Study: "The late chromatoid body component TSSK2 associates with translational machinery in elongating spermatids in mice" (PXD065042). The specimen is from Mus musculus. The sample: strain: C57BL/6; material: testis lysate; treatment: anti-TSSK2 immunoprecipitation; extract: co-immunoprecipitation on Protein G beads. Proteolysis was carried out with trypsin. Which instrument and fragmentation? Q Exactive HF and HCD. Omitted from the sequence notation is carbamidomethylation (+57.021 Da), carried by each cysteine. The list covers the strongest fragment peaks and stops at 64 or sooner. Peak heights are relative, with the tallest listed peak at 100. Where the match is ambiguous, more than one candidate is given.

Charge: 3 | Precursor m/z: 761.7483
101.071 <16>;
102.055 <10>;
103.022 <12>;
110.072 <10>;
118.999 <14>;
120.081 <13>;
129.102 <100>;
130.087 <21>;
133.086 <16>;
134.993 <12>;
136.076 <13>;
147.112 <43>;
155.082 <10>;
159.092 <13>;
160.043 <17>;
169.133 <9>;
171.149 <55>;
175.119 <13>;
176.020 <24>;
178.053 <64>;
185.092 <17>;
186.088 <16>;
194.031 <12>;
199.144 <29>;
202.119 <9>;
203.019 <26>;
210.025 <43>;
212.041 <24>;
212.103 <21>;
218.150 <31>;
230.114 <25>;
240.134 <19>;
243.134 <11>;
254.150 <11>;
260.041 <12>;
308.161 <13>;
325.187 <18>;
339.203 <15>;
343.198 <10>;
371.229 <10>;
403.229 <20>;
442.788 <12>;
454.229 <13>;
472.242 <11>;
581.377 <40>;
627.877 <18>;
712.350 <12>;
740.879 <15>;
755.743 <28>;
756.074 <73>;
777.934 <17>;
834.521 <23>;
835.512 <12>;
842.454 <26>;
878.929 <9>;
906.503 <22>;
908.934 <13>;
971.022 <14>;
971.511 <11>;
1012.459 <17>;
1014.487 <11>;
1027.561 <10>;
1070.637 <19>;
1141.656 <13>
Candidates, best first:
  QTLEKENADLAGELRVLGQAK (very high)
PTMs: none
Precursor mass error: +0.0 ppm
Matched intensity: 49%
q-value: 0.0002
From protein: Myosin-11 (Myh11, O08638)
Measured neutral mass: 2282.223 Da
Explained peaks: 147.112 -> y1, 218.150 -> y2, 403.229 -> y4, 202.119 -> y4++, 442.788 -> y8++, 1070.637 -> y10, 1141.656 -> y11, 627.877 -> y12++, 777.934 -> y15++, 842.454 -> y16++, 906.503 -> y17++, 971.022 -> y18++, 1027.561 -> y19++, 230.114 -> b2, 343.198 -> b3, 472.242 -> b4, 129.102 -> y1-H2O, 130.087 -> y1-NH3, 212.103 -> b2-H2O, 325.187 -> b3-H2O, 454.229 -> b4-H2O, 712.350 -> b6-NH3, 1012.459 -> b9-NH3, 101.071 -> a1, 755.743 -> parent-H2O+++, 756.074 -> parent-NH3+++, 371.229 -> LEK internal, 102.055 -> imm E